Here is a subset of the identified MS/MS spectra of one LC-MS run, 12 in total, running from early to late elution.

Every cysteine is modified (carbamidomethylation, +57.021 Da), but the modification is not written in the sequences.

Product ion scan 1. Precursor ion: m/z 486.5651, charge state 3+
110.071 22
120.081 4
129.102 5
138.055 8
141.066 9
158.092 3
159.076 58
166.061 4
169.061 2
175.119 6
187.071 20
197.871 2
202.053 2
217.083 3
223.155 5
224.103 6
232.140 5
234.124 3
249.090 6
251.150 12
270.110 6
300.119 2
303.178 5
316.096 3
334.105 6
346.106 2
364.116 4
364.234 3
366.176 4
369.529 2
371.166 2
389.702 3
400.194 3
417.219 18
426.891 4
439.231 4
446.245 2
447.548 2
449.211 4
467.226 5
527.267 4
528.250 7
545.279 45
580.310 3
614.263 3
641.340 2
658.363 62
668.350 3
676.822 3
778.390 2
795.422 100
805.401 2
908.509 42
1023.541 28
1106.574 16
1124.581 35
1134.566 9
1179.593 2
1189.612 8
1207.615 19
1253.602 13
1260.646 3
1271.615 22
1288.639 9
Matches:
1. DAM[Oxidation]TDIHLQNAGR | very high
Peaks accounted for: 110.071 [H immonium]; 158.092 [y1-NH3]; 159.076 [a2]; 169.061 [b2-H2O]; 175.119 [y1]; 187.071 [b2]; 217.083 [internal TD]; 223.155 [internal IH-CO]; 232.140 [y2]; 249.090 [internal M[Oxidation]T]; 251.150 [internal IH]; 270.110 [b3-CH4SO]; 303.178 [y3]; 316.096 [b3-H2O]; 334.105 [b3]; 346.106 [internal M[Oxidation]TD-H2O]; 364.116 [internal M[Oxidation]TD]; 364.234 [internal IHL]; 366.176 [internal DIH]; 371.166 [internal QNAG]; 389.702 [y7-NH3 2+]; 400.194 [y4-NH3]; 417.219 [y4]; 446.245 [y8-NH3 2+]; 467.226 [internal TDIH]; 528.250 [y5-NH3]; 545.279 [y5]; 641.340 [y6-NH3]; 658.363 [y6]; 778.390 [y7-NH3]; 795.422 [y7]; 908.509 [y8]; 1023.541 [y9]; 1106.574 [y10-H2O]; 1124.581 [y10]; 1207.615 [y11-CH4SO]; 1253.602 [y11-H2O]; 1271.615 [y11]

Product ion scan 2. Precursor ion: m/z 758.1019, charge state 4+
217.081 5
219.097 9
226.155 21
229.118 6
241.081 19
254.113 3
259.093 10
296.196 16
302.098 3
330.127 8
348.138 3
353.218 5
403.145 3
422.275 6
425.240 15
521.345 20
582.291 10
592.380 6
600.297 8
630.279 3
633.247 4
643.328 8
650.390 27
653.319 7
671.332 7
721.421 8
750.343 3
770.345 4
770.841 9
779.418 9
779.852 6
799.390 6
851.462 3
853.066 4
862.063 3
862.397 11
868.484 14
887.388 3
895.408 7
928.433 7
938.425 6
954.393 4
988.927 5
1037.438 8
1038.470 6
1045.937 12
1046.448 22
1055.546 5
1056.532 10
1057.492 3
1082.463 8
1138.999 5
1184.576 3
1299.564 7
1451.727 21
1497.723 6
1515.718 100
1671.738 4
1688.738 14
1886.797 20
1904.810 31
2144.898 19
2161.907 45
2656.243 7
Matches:
1. EAAEKAAQEGAKDEEMTDADAPKPVVEEA | high
Peaks accounted for: 219.097 [y2]; 254.113 [b3-H2O]; 296.196 [internal PVV]; 302.098 [internal DAD]; 330.127 [y3-H2O]; 348.138 [y3]; 403.145 [internal TDAD]; 422.275 [internal PKPV]; 425.240 [internal PVVE]; 521.345 [internal PKPVV]; 582.291 [b6-H2O]; 600.297 [b6]; 643.328 [y6]; 653.319 [b7-H2O]; 671.332 [b7]; 770.345 [b15-H2O 2+]; 770.841 [b15-NH3 2+]; 799.390 [b8]; 928.433 [b9]; 1045.937 [b20 2+]; 1046.448 [b20 2+ M+1]; 1184.576 [b12]; 1688.738 [b16]; 1886.797 [b18-H2O]; 1904.810 [b18]; 2144.898 [b21-NH3]; 2161.907 [b21]

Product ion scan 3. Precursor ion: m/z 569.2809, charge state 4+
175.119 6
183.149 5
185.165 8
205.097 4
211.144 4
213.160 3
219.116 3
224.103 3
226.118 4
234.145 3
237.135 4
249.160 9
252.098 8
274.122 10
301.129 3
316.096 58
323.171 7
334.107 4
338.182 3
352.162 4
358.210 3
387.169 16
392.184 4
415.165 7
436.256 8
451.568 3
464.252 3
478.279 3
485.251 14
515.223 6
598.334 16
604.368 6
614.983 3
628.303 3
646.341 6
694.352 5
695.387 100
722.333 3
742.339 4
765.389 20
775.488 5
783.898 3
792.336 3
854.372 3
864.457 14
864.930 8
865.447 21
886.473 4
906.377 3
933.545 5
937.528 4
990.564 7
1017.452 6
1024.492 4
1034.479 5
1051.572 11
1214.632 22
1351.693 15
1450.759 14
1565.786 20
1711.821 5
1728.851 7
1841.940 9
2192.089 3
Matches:
1. EGM[Oxidation]VLYDVHYNNKPLFYR | very high
Peaks accounted for: 175.119 [y1]; 183.149 [internal PL-CO]; 185.165 [internal VL-CO]; 211.144 [internal PL]; 213.160 [internal VL]; 237.135 [internal VH]; 301.129 [internal HY]; 316.096 [b3-H2O]; 334.107 [b3]; 338.182 [y2]; 352.162 [internal DVH]; 358.210 [internal PLF]; 392.184 [internal LYD]; 415.165 [b4-H2O]; 485.251 [y3]; 515.223 [internal YDVH]; 598.334 [y4]; 695.387 [y5]; 864.930 [y13 2+]; 937.528 [y7]; 1051.572 [y8]; 1214.632 [y9]; 1351.693 [y10]; 1450.759 [y11]; 1565.786 [y12]; 1711.821 [y13-NH3]; 1728.851 [y13]; 1841.940 [y14]
Apparently also in the isolation window: ICVATDVFGR, charge 2, m/z 569.29; its peaks: 274.122 [b2]; 478.279 [y4]; 694.352 [y6]; 765.389 [y7]; 864.457 [y8]; 1024.492 [y9]

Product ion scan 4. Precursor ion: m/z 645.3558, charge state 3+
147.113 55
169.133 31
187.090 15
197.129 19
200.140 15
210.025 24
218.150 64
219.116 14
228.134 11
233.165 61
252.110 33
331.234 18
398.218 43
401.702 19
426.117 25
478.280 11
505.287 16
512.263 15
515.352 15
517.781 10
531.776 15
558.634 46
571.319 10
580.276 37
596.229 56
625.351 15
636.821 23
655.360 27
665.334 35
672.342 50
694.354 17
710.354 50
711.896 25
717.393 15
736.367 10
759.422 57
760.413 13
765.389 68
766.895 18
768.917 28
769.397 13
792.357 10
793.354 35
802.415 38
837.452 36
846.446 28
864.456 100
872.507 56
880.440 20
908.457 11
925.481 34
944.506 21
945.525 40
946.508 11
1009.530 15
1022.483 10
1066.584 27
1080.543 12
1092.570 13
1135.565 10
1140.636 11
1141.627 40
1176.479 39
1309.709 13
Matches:
1. FIHNLGSVGHIEDIAIAK | very high
Peaks accounted for: 147.113 [y1]; 200.140 [y2-H2O]; 218.150 [y2]; 228.134 [internal NL]; 233.165 [a2]; 252.110 [internal HN]; 331.234 [y3]; 398.218 [b3]; 478.280 [internal IHNL]; 505.287 [y9 2+]; 512.263 [b4]; 515.352 [y5]; 531.776 [b10 2+]; 558.634 [y16 3+]; 655.360 [y13 2+]; 665.334 [b6-NH3]; 710.354 [b13 2+]; 711.896 [y14 2+]; 759.422 [y7]; 760.413 [y15-NH3 2+]; 766.895 [b14 2+]; 768.917 [y15 2+]; 769.397 [b7]; 802.415 [b15 2+]; 837.452 [y16 2+]; 872.507 [y8]; 908.457 [b9-NH3]; 925.481 [b9]; 1066.584 [y10]; 1309.709 [y13]

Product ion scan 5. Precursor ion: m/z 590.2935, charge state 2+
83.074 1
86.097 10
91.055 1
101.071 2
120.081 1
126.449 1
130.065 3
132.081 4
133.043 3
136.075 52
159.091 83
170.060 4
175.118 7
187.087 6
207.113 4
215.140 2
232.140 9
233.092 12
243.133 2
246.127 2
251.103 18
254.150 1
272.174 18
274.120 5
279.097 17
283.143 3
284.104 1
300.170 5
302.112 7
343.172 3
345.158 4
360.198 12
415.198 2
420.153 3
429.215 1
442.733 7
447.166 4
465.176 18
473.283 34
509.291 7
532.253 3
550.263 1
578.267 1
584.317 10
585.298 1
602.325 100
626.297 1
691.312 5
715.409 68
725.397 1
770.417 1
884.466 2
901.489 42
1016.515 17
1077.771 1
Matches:
1. YDWIELQGR | very high
Peaks accounted for: 86.097 [L/I immonium]; 101.071 [Q immonium]; 136.075 [Y immonium]; 159.091 [W immonium]; 175.118 [y1]; 215.140 [internal IE-CO]; 232.140 [y2]; 243.133 [internal IE]; 251.103 [a2]; 272.174 [internal WI-CO]; 274.120 [internal DW-CO]; 279.097 [b2]; 300.170 [internal WI]; 302.112 [internal DW]; 343.172 [y3-NH3]; 360.198 [y3]; 415.198 [internal DWI]; 429.215 [internal WIE]; 442.733 [y7-NH3 2+]; 447.166 [b3-H2O]; 465.176 [b3]; 473.283 [y4]; 584.317 [y5-H2O]; 585.298 [y5-NH3]; 602.325 [y5]; 715.409 [y6]; 884.466 [y7-NH3]; 901.489 [y7]; 1016.515 [y8]

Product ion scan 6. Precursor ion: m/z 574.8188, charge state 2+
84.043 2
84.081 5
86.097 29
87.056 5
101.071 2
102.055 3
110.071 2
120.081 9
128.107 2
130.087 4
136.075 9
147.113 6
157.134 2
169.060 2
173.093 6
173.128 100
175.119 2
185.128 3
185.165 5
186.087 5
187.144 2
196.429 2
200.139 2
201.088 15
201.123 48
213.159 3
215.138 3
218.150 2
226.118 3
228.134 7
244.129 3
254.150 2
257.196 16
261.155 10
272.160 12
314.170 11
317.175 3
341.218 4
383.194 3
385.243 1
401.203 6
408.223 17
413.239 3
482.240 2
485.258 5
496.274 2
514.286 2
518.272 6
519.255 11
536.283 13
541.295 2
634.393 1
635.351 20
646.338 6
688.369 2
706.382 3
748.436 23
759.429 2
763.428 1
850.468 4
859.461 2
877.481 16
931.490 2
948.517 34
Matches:
1. SLAELVQFNK | very high
Peaks accounted for: 84.043 [E-H2O immonium]; 84.081 [K-NH3 immonium]; 86.097 [L/I immonium]; 87.056 [N immonium]; 101.071 [Q immonium]; 102.055 [E immonium]; 120.081 [F immonium]; 130.087 [y1-NH3]; 147.113 [y1]; 157.134 [internal LA-CO]; 173.093 [internal AE-CO]; 173.128 [a2]; 185.128 [internal LA]; 185.165 [internal LV-CO]; 200.139 [internal VQ-CO]; 201.088 [internal AE]; 201.123 [b2]; 213.159 [internal LV]; 228.134 [internal VQ]; 244.129 [y2-NH3]; 254.150 [b3-H2O]; 261.155 [y2]; 272.160 [b3]; 314.170 [internal LAE]; 341.218 [internal LVQ]; 383.194 [b4-H2O]; 401.203 [b4]; 408.223 [y3]; 413.239 [internal AELV]; 496.274 [b5-H2O]; 514.286 [b5]; 518.272 [y4-H2O]; 519.255 [y4-NH3]; 536.283 [y4]; 635.351 [y5]; 748.436 [y6]; 859.461 [y7-H2O]; 877.481 [y7]; 931.490 [y8-NH3]; 948.517 [y8]

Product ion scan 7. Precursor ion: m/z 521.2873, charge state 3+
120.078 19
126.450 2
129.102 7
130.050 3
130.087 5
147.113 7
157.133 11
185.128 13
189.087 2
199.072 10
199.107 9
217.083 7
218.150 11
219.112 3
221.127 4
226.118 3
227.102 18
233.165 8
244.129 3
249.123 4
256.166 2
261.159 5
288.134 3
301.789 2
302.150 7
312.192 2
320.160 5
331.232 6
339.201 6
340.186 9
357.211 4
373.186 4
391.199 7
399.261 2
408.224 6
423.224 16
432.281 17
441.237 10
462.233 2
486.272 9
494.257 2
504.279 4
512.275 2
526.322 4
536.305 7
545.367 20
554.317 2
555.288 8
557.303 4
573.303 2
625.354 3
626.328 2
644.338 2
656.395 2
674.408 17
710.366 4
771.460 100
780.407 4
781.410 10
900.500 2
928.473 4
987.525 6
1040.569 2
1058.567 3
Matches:
1. LAATFASEPEITIAK | very high
Peaks accounted for: 120.078 [F immonium]; 129.102 [y1-H2O]; 130.087 [y1-NH3]; 147.113 [y1]; 157.133 [a2]; 185.128 [b2]; 189.087 [internal SE-CO]; 199.072 [internal SE-H2O]; 199.107 [internal EP-CO]; 217.083 [internal SE]; 218.150 [y2]; 219.112 [internal FA]; 221.127 [internal TF-CO]; 226.118 [internal AAT-H2O]; 227.102 [internal EP]; 244.129 [internal AAT]; 249.123 [internal TF]; 256.166 [b3]; 302.150 [internal ATF-H2O]; 320.160 [internal ATF]; 331.232 [y3]; 339.201 [b4-H2O]; 340.186 [internal PEI]; 357.211 [b4]; 391.199 [internal AATF]; 399.261 [internal ITIA]; 432.281 [y4]; 441.237 [internal PEIT]; 486.272 [b5-H2O]; 504.279 [b5]; 545.367 [y5]; 554.317 [internal PEITI]; 557.303 [b6-H2O]; 625.354 [internal PEITIA]; 644.338 [b7-H2O]; 656.395 [y6-H2O]; 674.408 [y6]; 771.460 [y7]; 900.500 [y8]; 987.525 [y9]; 1040.569 [y10-H2O]; 1058.567 [y10]

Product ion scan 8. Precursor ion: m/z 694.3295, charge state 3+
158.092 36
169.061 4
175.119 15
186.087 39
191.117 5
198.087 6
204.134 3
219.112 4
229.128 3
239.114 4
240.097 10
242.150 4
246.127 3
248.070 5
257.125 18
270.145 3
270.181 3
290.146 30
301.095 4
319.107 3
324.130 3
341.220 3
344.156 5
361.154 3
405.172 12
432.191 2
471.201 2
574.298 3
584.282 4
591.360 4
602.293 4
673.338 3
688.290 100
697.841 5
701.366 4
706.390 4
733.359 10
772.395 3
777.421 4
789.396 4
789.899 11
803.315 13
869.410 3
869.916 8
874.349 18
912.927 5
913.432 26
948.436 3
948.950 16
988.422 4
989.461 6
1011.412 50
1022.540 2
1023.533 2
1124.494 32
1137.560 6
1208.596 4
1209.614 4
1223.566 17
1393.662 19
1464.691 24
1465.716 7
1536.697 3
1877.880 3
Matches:
1. NAASCLAGLVLHADPADDDR | very high
Peaks accounted for: 158.092 [a2]; 169.061 [b2-NH3]; 175.119 [y1]; 186.087 [b2]; 229.128 [a3]; 239.114 [b3-H2O]; 240.097 [b3-NH3]; 242.150 [internal LAG]; 248.070 [internal SC]; 257.125 [b3]; 270.181 [internal GLV]; 290.146 [y2]; 301.095 [internal ASC-H2O]; 319.107 [internal ASC]; 324.130 [internal HAD]; 341.220 [internal AGLV]; 344.156 [b4]; 361.154 [internal SCL]; 405.172 [y3]; 432.191 [internal ASCL]; 688.290 [y6]; 772.395 [b16-H2O 2+]; 789.396 [y15 2+]; 803.315 [y7]; 869.410 [y16 2+]; 874.349 [y8]; 912.927 [y17 2+]; 1011.412 [y9]; 1124.494 [y10]; 1223.566 [y11]; 1464.691 [y14]; 1877.880 [y18-H2O]

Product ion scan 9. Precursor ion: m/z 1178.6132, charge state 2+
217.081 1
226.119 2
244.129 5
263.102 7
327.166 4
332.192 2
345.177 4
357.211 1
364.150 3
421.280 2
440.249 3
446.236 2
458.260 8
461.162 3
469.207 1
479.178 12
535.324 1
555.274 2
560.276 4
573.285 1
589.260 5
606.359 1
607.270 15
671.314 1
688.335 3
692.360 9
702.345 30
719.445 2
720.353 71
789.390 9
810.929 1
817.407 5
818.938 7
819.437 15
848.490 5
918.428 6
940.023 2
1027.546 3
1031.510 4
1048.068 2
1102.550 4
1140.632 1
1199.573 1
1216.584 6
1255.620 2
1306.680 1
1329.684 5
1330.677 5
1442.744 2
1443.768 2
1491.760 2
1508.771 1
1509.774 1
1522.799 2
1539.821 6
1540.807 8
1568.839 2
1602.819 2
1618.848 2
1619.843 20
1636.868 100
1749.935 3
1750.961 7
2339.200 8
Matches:
1. FDTDKLPPILNALETQNNGQK | very high
Peaks accounted for: 217.081 [internal DT]; 244.129 [internal DK]; 263.102 [b2]; 327.166 [internal TDK-H2O]; 332.192 [y3]; 345.177 [internal TDK]; 357.211 [internal DKL]; 364.150 [b3]; 421.280 [internal LPPI]; 446.236 [y4]; 458.260 [internal TDKL]; 461.162 [b4-H2O]; 479.178 [b4]; 535.324 [internal PPILN]; 560.276 [y5]; 589.260 [b5-H2O]; 606.359 [internal PPILNA]; 607.270 [b5]; 671.314 [y6-NH3]; 688.335 [y6]; 692.360 [a6]; 702.345 [b6-H2O]; 720.353 [b6]; 789.390 [y7]; 817.407 [b7]; 818.938 [y15 2+]; 918.428 [y8]; 1027.546 [b9]; 1031.510 [y9]; 1102.550 [y10]; 1140.632 [b10]; 1199.573 [y11-NH3]; 1216.584 [y11]; 1329.684 [y12]; 1330.677 [y12 M+1]; 1442.744 [y13]; 1522.799 [y14-NH3]; 1539.821 [y14]; 1618.848 [y15-H2O]; 1619.843 [y15-NH3]; 1636.868 [y15]; 1749.935 [y16]

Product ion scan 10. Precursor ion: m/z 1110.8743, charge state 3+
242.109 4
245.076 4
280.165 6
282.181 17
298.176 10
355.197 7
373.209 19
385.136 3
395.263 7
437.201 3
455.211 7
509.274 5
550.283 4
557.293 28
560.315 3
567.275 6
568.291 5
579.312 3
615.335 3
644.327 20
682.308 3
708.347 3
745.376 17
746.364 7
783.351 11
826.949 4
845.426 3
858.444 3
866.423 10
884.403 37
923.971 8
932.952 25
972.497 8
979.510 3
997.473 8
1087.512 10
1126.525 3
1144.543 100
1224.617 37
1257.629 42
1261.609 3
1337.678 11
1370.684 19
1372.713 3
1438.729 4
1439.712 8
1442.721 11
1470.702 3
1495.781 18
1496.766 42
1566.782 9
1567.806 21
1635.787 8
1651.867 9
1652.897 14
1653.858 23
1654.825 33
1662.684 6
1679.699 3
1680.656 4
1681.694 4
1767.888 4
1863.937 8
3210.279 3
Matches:
1. ASTLLEETGCEQSDGTPLALLGDNITSPSPEK | high
Peaks accounted for: 242.109 [b3-H2O]; 282.181 [internal PLA]; 355.197 [b4-H2O]; 373.209 [b4]; 395.263 [internal PLAL]; 557.293 [y5]; 615.335 [b6]; 644.327 [y6]; 745.376 [y7]; 845.426 [b8]; 858.444 [y8]; 972.497 [y9]; 1087.512 [y10]; 1126.525 [y11-H2O]; 1144.543 [y11]; 1257.629 [y12]; 1470.702 [y28-H2O 2+]; 1651.867 [y16]; 1662.684 [b16-NH3]; 1679.699 [b16]

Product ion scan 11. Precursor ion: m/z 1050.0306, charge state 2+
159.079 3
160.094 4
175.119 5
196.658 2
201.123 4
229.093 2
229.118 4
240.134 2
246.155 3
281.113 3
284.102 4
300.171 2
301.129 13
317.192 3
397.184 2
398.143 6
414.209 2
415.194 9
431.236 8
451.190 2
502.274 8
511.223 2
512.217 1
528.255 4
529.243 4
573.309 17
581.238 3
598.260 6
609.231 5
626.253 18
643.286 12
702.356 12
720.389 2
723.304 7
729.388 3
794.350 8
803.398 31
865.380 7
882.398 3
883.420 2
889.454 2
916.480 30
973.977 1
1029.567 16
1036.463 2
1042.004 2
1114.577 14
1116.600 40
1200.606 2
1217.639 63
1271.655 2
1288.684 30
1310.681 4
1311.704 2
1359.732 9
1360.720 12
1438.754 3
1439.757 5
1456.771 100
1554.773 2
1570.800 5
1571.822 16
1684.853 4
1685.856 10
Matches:
1. DLWNNPAATSLLTEAANAAR | very high
Peaks accounted for: 175.119 [y1]; 201.123 [a2]; 229.093 [internal NN]; 229.118 [b2]; 240.134 [internal PAA]; 246.155 [y2]; 300.171 [y3-NH3]; 301.129 [internal WN]; 317.192 [y3]; 397.184 [b3-H2O]; 414.209 [y4-NH3]; 415.194 [b3]; 431.236 [y4]; 502.274 [y5]; 511.223 [b4-H2O]; 512.217 [b4-NH3]; 528.255 [internal LWNN]; 529.243 [b4]; 573.309 [y6]; 626.253 [b5-NH3]; 643.286 [b5]; 702.356 [y7]; 720.389 [y15-NH3 2+]; 723.304 [b6-NH3]; 794.350 [b7-NH3]; 803.398 [y8]; 865.380 [b8-NH3]; 882.398 [b8]; 916.480 [y9]; 1029.567 [y10]; 1116.600 [y11]; 1200.606 [y12-NH3]; 1217.639 [y12]; 1271.655 [y13-NH3]; 1288.684 [y13]; 1359.732 [y14]; 1438.754 [y15-H2O]; 1439.757 [y15-NH3]; 1456.771 [y15]; 1570.800 [y16]; 1684.853 [y17]

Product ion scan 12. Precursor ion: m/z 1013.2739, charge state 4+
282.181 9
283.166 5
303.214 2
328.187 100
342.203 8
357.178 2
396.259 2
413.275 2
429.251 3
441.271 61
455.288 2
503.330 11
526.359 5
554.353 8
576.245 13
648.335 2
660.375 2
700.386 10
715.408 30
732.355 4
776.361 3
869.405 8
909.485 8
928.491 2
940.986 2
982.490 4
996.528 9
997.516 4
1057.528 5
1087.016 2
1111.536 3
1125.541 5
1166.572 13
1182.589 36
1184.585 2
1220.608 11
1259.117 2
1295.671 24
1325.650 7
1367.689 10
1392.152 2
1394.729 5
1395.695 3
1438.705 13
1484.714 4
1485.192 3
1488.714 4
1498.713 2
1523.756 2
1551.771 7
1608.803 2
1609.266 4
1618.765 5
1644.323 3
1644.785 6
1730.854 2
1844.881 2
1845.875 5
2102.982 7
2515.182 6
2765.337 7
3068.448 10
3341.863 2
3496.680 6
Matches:
1. DLVLIPIAFTSDHIETLYELDQEVIGESGHPDTVKR | high
Peaks accounted for: 282.181 [internal PIA]; 303.214 [y2]; 328.187 [b3]; 342.203 [internal EVI]; 357.178 [internal LDQ]; 413.275 [a4]; 429.251 [internal PIAF]; 441.271 [b4]; 503.330 [y4]; 526.359 [a5]; 554.353 [b5]; 648.335 [y12 2+]; 715.408 [y6]; 909.485 [y8]; 996.528 [y9]; 1182.589 [y11]; 1184.585 [y21-H2O 2+]; 1295.671 [y12]; 1394.729 [y13]; 1523.756 [y14]; 2515.182 [y22]; 2765.337 [y24]; 3068.448 [y27]; 3496.680 [y31]

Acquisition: Species of origin: Sordaria macrospora. The sample: strain: R19027 (wild type); genotype: wild type; genome: PRJNA391581; material: mycelium; time: 7 days; medium: BMM liquid medium; method: trypsin digestion, pH 8. Digestion was done with trypsin.